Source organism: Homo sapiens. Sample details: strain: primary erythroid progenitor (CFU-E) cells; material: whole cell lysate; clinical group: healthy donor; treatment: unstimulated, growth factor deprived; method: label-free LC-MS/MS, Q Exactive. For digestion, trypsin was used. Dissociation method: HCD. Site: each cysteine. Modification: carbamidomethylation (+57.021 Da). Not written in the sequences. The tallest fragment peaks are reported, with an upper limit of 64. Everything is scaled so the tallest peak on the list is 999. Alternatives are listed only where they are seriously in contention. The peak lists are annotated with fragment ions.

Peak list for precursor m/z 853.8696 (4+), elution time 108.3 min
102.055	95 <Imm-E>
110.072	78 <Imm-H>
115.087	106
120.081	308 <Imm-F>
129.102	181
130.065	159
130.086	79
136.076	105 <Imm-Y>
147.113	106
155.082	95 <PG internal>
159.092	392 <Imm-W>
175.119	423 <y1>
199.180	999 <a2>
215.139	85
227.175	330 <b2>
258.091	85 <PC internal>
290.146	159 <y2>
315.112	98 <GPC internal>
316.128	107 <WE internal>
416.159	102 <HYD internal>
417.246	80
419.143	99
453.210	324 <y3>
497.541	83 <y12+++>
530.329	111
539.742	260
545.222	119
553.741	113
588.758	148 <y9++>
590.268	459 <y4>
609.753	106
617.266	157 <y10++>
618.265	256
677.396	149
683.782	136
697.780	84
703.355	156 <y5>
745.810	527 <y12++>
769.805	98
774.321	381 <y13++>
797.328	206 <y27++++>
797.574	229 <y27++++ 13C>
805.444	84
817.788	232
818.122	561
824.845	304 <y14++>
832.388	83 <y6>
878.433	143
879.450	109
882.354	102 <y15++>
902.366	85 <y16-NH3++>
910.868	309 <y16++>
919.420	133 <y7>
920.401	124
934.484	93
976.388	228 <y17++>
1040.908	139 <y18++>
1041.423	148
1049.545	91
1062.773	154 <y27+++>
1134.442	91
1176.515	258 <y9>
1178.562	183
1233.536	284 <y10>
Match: ILPGNM(+15.99)KDNFWEMGDTGPCGPCSEIHYDR
Assignment confidence: 0.98
PTMs: oxidation on M6
Chemical formula: C145H214N40O48S4
Calculated mass: 3411.4417 Da
Error: +2.2 ppm
Share of listed intensity explained: 66%
Backbone bonds with an ion: 17 of 28
Source protein: Alanine--tRNA ligase, cytoplasmic (AARS1, P49588)
Residues: 166-194
Order not fixed by the main ion series: P3-W11, P18-C19, P21-C22